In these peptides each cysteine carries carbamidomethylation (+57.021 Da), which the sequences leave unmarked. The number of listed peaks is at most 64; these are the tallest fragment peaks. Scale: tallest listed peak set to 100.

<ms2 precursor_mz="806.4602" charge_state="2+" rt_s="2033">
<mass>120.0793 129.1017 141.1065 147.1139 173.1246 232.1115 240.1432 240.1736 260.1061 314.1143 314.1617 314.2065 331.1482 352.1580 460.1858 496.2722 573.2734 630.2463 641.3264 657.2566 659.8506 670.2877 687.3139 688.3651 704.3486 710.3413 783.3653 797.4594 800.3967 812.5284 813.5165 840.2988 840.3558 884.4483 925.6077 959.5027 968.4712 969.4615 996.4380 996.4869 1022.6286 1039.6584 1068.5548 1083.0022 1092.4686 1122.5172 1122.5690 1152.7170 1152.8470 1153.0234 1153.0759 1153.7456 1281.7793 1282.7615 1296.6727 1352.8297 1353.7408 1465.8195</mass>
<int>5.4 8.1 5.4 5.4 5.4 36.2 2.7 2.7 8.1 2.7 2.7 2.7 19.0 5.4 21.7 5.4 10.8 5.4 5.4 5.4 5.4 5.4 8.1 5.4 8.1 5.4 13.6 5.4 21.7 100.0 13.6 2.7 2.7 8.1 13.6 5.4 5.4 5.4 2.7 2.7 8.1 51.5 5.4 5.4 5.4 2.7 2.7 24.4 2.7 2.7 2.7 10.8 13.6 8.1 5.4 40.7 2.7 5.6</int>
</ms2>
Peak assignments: 129.1017: y1-H2O, 147.1139: y1, 232.1115: a2, 260.1061: b2, 331.1482: b3, 460.1858: b4, 573.2734: b5, 670.2877: b6-NH3, 687.3139: b6, 783.3653: b7-NH3, 797.4594: precursor-H2O^2+, 800.3967: b7, 812.5284: y7, 925.6077: y8, 1022.6286: y9-NH3, 1039.6584: y9, 1152.7170: y10, 1281.7793: y11, 1352.8297: y12, 1465.8195: b13
Putative IDs: {"CVAELNIPTLQLLK": "confident"}
Elemental formula: C72H126N18O21S; Calculated monoisotopic mass: 1610.9066 Da; Precursor error: -0.4 ppm; Matched intensity: 69%; Bonds covered: 7 of 13

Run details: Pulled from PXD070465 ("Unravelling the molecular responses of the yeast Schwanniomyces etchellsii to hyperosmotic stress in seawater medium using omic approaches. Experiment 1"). Sample conditions: organism: Schwanniomyces etchellsii; strain: CECT 11406; material: yeast cells. The protease here was trypsin. Acquired on TripleTOF 6600+.